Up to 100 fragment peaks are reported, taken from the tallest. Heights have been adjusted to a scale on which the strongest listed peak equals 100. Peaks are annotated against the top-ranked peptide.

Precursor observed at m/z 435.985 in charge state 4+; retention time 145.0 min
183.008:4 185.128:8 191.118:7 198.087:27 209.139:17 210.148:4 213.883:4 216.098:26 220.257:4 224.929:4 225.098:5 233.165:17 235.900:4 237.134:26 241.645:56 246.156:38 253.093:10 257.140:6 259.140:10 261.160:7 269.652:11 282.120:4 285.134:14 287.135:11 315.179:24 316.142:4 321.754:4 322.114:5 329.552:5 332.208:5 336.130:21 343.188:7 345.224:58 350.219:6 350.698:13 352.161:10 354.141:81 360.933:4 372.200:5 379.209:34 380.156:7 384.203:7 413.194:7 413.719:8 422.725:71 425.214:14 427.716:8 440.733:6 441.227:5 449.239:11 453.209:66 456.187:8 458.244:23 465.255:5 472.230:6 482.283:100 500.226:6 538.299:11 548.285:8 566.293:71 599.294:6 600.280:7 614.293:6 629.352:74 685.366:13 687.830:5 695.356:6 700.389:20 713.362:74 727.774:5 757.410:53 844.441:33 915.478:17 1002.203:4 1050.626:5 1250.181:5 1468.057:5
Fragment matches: 246.156 is y2 +AR, 345.224 is y3 +V, 482.283 is y4 +H, 241.645 is y4++, 629.352 is y5 +F, 315.179 is y5++, 700.389 is y6 +A, 350.698 is y6++, 757.410 is y7 +G, 379.209 is y7++, 844.441 is y8 +S, 422.725 is y8++, 915.478 is y9 +A, 458.244 is y9++, 354.141 is b3 +TDH, 453.209 is b4 +V, 566.293 is b5 +L, 713.362 is b6 +F, 465.255 is y4-NH3, 336.130 is b3-H2O, 548.285 is b5-H2O, 695.356 is b6-H2O, 425.214 is a4, 538.299 is a5, 685.366 is a6, 185.128 is internal-IA, 198.087 is internal-ASG-H2O, 209.139 is internal-HV-CO, 216.098 is internal-ASG, 225.098 is internal-DH-CO, 233.165 is internal-LF-CO, 237.134 is internal-HV, 253.093 is internal-DH, 257.140 is internal-FH-CO, 261.160 is internal-LF, 285.134 is internal-FH, 287.135 is internal-ASGA, 350.219 is internal-HVL, 352.161 is internal-DHV, 384.203 is internal-FHV, 413.194 is internal-GAFH
Leading candidate: TDHVLFIASGAFHVAR
Assignment confidence: 99%
Mods: none
Elemental formula: C80H121N23O21
Theoretical neutral mass: 1739.9107 Da
Protein match: ATP-dependent protease ATPase subunit HslU (hslU, Q8KD63)
Residues: 342-357
Organism: Chlorobaculum tepidum
Measured neutral mass: 1739.911 Da

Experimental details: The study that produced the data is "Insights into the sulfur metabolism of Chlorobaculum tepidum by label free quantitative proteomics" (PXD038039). The sample originates from Chlorobaculum tepidum TLS. Conditions of this sample: material: whole cell lysate; time: 20 hours post incubation. Proteins were subjected to digestion with trypsin. Acquired with HCD fragmentation.